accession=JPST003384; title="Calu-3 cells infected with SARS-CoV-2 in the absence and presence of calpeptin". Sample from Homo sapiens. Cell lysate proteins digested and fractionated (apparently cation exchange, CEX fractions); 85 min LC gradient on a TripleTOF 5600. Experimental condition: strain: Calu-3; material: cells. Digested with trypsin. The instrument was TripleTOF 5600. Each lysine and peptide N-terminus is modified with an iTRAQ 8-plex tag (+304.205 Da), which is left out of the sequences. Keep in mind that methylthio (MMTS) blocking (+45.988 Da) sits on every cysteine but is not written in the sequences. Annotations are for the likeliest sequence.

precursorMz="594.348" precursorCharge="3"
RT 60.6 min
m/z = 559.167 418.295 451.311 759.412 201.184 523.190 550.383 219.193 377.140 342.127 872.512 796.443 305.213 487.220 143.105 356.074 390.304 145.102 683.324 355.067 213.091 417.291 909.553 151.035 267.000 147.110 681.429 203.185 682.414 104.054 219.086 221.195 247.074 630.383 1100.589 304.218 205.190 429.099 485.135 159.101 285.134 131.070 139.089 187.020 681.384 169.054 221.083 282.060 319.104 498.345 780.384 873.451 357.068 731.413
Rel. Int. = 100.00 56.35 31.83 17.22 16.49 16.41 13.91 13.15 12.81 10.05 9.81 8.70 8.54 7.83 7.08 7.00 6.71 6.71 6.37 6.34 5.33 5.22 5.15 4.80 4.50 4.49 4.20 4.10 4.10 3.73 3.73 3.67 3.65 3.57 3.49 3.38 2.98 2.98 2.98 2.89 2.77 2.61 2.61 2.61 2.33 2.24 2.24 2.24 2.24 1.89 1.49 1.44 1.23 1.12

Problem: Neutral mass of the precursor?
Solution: Neutral mass: 1780.022 Da; formula: (m/z − 1.00728) × 3.

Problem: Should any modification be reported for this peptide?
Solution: No.

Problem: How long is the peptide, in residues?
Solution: Peptide length = 10 residues.

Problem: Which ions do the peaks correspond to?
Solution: b1 at 418.295; y1 at 451.311; b4 at 759.412; y2 at 550.383; internal-PDE at 342.127; b5 at 872.512; y4 at 796.443; cleaved tag at 305.213; a1 at 390.304; internal-PDEIID at 683.324; y5 at 909.553; y3 at 681.429; Imm-M at 104.054; b3 at 630.383

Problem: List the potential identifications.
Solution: IPDEIIDMVK
Reliability: 99%
Not ruled out: none in contention

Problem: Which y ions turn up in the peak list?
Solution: y1, y2, y3, y4 and y5.